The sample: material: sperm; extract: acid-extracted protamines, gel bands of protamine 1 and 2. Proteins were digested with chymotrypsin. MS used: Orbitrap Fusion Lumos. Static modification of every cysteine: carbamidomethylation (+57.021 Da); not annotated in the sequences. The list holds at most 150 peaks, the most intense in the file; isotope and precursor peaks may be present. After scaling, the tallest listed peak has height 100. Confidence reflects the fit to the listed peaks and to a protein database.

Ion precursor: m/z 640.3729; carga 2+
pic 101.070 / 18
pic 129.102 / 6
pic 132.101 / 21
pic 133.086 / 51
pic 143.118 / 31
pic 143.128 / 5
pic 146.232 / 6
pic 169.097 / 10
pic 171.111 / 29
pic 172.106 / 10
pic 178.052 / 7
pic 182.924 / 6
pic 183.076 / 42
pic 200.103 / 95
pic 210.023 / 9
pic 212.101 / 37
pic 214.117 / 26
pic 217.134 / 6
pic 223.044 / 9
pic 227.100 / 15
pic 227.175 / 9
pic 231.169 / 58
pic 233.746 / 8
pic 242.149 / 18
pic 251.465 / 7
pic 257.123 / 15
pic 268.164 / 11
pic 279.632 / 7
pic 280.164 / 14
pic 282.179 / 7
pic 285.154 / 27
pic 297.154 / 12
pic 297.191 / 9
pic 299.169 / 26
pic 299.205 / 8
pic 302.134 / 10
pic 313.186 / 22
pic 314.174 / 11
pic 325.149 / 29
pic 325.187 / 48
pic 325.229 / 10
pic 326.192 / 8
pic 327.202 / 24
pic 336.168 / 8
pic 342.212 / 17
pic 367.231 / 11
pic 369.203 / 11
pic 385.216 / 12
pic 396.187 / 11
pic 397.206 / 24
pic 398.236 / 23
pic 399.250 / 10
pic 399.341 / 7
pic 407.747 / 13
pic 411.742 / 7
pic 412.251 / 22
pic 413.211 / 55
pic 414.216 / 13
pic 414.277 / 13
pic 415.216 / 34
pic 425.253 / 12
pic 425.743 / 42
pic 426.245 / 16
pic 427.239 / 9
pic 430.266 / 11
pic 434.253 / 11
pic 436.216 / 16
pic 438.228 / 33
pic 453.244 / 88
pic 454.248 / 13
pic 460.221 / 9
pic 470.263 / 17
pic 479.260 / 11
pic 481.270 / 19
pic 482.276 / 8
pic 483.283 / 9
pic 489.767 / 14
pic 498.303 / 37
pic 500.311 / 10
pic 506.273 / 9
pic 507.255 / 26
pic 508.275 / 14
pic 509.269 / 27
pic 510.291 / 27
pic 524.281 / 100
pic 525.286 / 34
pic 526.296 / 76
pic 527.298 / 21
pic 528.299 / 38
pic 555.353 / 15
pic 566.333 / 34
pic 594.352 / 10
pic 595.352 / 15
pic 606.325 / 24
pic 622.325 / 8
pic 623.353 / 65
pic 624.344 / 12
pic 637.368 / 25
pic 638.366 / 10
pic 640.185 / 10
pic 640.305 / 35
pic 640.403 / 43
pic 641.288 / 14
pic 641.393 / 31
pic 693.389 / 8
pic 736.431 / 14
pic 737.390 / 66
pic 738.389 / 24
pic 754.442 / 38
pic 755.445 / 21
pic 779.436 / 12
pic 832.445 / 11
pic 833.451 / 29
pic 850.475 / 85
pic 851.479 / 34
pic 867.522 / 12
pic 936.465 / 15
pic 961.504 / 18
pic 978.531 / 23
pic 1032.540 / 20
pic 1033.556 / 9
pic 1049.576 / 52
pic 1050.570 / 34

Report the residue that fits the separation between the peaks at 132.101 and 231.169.
The spacing of 99.068 matches valine (V), whose residue mass is 99.068.

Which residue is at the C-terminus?
Leucine or isoleucine (L/I)

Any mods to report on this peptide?
Modifications to report: none.

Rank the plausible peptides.
AQGGVLPNIQAVL (prob. 99%)

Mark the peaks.
- 101.07: imm Q
- 132.10: y1+
- 172.11: a2+
- 183.08: b2-NH3+
- 200.10: b2+
- 214.12: internal GGV
- 231.17: y2+
- 257.12: b3+
- 299.17: internal QAV
- 313.19: internal IQA
- 325.19: internal LPN
- 326.19: internal LPN 13C
- 327.20: internal GGVL
- 367.23: internal GVLP
- 385.22: a5+
- 396.19: b5-NH3+
- 412.25: y4-H2O+
- 413.21: b5+
- 414.22: b5+ 13C
- 430.27: y4+
- 453.24: internal PNIQ
- 454.25: internal PNIQ 13C
- 498.30: a6+
- 509.27: b6-NH3+
- 524.28: internal PNIQA
- 525.29: internal PNIQA 13C
- 526.30: b6+
- 527.30: b6+ 13C
- 595.35: a7+
- 606.33: b7-NH3+
- 623.35: b7+
- 737.39: b8+
- 738.39: b8+ 13C
- 754.44: y7+
- 755.45: y7+ 13C
- 833.45: b9-NH3+
- 850.48: b9+
- 851.48: b9+ 13C
- 867.52: y8+
- 961.50: b10-NH3+
- 978.53: b10+
- 1032.54: b11-NH3+
- 1049.58: b11+

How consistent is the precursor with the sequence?
Calculated m/z: 640.3721; error: +1.3 ppm.